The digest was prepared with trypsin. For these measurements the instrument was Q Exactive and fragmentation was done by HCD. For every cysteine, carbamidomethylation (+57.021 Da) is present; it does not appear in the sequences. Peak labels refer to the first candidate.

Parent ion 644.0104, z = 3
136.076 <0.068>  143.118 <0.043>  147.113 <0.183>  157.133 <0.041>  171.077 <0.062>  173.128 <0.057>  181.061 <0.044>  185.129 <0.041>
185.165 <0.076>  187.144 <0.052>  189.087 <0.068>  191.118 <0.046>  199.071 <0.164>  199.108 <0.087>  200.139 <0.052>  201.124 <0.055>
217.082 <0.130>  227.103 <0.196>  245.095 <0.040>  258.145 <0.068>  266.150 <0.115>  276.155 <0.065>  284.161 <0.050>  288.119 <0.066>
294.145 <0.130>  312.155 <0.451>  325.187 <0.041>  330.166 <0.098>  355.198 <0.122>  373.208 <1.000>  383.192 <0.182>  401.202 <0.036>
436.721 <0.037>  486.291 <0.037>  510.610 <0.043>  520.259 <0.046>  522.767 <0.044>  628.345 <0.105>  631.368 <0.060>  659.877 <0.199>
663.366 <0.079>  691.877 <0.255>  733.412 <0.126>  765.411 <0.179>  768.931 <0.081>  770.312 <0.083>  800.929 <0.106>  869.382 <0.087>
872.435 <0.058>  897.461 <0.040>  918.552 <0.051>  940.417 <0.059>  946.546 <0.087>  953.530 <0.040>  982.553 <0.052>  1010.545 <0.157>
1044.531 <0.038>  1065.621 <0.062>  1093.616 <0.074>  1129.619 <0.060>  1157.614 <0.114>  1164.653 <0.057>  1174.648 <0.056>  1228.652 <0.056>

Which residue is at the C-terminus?
Lysine, i.e. K.

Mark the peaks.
{"y1": 147.113, "y2": 276.155, "y3": 373.208, "y4": 486.291, "y12^2": 663.366, "y13^2": 691.877, "y14^2": 765.411, "y15^2": 800.929, "b2": 217.082, "b3": 330.166, "b4": 401.202, "y2-H2O": 258.145, "y3-H2O": 355.198, "y12-CH4SO^2": 631.368, "y13-CH4SO^2": 659.877, "y14-CH4SO^2": 733.412, "y15-CH4SO^2": 768.931, "b2-H2O": 199.071, "b3-H2O": 312.155, "b4-H2O": 383.192, "a2": 189.087, "internal-LA-CO": 157.133, "internal-SL-CO": 173.128, "internal-LA": 185.129, "internal-PT": 199.108, "internal-SL": 201.124, "internal-PE": 227.103, "internal-PM(ox)": 245.095}

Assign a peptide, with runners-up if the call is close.
ESLAFGPM(ox)RPTGLAIPEK
Certainty: 99%

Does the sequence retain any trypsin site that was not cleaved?
The peptide contains none.

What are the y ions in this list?
y1, y2, y3, y4, y12, y13, y14 and y15.

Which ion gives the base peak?
Identity of m/z 373.208: y3 - the last 3 residues (PEK), charge 1+.

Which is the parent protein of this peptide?
Methylenetetrahydrofolate--tRNA-(uracil-5-)-methyltransferase TrmFO (trmFO, B5Y8G1, Coprothermobacter proteolyticus), residues 236 to 253.